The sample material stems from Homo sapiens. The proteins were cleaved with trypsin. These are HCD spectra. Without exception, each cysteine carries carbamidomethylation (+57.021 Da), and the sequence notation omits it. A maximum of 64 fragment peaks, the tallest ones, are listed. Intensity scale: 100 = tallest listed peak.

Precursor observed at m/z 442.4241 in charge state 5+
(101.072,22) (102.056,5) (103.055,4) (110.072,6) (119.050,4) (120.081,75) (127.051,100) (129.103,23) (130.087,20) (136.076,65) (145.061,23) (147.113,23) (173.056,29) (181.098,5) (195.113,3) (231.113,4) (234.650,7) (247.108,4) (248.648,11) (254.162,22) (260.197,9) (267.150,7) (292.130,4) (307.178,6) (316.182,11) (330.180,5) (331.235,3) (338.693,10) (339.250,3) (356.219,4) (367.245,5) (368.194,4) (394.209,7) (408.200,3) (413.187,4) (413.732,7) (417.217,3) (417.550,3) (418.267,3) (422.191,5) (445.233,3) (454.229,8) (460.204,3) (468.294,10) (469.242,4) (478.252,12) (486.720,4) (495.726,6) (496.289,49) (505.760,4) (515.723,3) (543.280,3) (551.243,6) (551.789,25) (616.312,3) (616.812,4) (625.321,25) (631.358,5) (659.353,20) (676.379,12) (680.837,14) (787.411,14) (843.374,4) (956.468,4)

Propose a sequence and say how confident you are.
- GDPRIEYQFFEDRHSAIK, 0.99

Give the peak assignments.
101.072 Imm-Q, 102.056 Imm-E, 110.072 Imm-H, 120.081 Imm-F, 129.103 y1-H2O, 130.087 y1-NH3, 136.076 Imm-Y, 145.061 a2, 147.113 y1, 173.056 b2, 254.162 internal-PR, 260.197 y2, 292.130 internal-YQ, 331.235 y3, 356.219 y6++, 367.245 internal-PRI, 368.194 y9+++, 408.200 b4-H2O, 413.732 y7++, 417.217 y10+++, 417.550 y10+++ M+1, 418.267 y4, 469.242 y8-H2O++, 478.252 y8++, 496.289 internal-PRIE, 551.789 y9++, 616.312 y10-H2O++, 616.812 y10-NH3++, 625.321 y10++, 659.353 internal-PRIEY, 680.837 y11-NH3++, 787.411 internal-PRIEYQ

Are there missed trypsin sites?
2, namely after R4 and R13.

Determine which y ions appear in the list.
y1, y2, y3, y4, y6, y7, y8, y9 and y10.